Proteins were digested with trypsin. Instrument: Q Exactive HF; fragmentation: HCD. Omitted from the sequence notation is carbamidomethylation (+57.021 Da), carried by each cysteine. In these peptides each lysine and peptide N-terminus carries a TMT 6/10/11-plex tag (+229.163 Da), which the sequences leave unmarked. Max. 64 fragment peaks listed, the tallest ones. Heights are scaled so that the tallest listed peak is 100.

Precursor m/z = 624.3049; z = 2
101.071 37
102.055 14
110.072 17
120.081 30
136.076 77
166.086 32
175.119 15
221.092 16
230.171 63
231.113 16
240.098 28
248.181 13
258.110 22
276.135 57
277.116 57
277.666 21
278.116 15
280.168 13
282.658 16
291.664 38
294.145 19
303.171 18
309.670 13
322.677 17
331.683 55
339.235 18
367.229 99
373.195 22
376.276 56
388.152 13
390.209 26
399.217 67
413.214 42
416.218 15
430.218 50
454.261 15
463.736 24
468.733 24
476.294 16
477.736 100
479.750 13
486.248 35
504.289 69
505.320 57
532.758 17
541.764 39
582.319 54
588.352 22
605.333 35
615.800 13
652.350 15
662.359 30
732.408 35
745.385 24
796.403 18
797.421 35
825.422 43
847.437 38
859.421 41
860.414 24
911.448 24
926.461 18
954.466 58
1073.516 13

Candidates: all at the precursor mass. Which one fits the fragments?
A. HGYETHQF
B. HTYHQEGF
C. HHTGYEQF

Option C: HHTGYEQF.

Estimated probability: 0.99
Identified fragments: [(101.071, "imm Q"), (102.055, "imm E"), (110.072, "imm H"), (120.081, "imm F"), (136.076, "imm Y"), (166.086, "y1"), (221.092, "internal GY"), (230.171, "cleaved tag"), (240.098, "internal EQ-H2O"), (258.110, "internal EQ"), (276.135, "y2-H2O"), (277.116, "y2-NH3"), (294.145, "y2"), (322.677, "b4-H2O^2+"), (331.683, "b4^2+"), (339.235, "a1"), (367.229, "b1"), (413.214, "b5^2+"), (468.733, "b6-H2O^2+"), (476.294, "a2"), (477.736, "b6^2+"), (504.289, "b2"), (532.758, "b7-H2O^2+"), (541.764, "b7^2+"), (605.333, "b3"), (662.359, "b4"), (797.421, "a5"), (825.422, "b5"), (954.466, "b6")]
Apparently also in the isolation window: HSQYNVDGSM(+15.99)EK, charge 3, m/z 623.65; its peaks: y1 376.276, b2 454.261, y2 505.320, b3 582.319, y3 652.350, b4 745.385, y5 796.403, b5 859.421, b7 1073.516